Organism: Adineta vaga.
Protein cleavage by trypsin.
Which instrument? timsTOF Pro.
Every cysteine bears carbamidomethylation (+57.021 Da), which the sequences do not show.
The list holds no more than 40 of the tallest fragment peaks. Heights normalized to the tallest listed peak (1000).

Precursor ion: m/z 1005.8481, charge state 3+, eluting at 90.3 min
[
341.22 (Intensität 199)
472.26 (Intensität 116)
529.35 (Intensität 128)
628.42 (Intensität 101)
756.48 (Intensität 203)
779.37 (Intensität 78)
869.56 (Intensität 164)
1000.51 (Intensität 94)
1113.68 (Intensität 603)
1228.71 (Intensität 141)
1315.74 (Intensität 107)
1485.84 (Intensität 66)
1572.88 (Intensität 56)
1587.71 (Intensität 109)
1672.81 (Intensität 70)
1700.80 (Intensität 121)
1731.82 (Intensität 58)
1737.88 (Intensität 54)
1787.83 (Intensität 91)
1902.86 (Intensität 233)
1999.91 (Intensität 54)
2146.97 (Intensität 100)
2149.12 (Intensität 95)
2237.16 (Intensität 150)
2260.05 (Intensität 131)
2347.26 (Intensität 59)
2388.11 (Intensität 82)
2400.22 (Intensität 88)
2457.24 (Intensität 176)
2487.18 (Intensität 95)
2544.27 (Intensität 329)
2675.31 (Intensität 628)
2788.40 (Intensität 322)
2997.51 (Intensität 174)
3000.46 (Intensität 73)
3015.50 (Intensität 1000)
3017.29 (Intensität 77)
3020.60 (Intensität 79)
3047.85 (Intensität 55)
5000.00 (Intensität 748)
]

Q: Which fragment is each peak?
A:
mz,ion
2675.31,y24
1113.68,y9
2544.27,y23
2788.40,y25
1902.86,b18
756.48,y6
341.22,b3
2457.24,y22
869.56,y7
2237.16,y20
1228.71,y10
2260.05,b21
529.35,y4
1700.80,b16
472.26,b4
1587.71,b15
1315.74,y11
628.42,y5
2146.97,b20
2487.18,b23
1787.83,b17
2400.22,y21
2388.11,b22
779.37,b7
1672.81,a16
1485.84,y13
1572.88,y14
1999.91,b19

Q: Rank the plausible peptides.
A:
* NLIMSGYSPEHDVSGISDPFLQVQLLR (confident, 99%)

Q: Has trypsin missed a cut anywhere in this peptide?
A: None.

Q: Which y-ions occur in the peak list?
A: y4, y5, y6, y7, y9, y10, y11, y13, y14, y20, y21, y22, y23, y24 and y25.

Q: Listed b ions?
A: b3, b4, b7, b15, b16, b17, b18, b19, b20, b21, b22 and b23.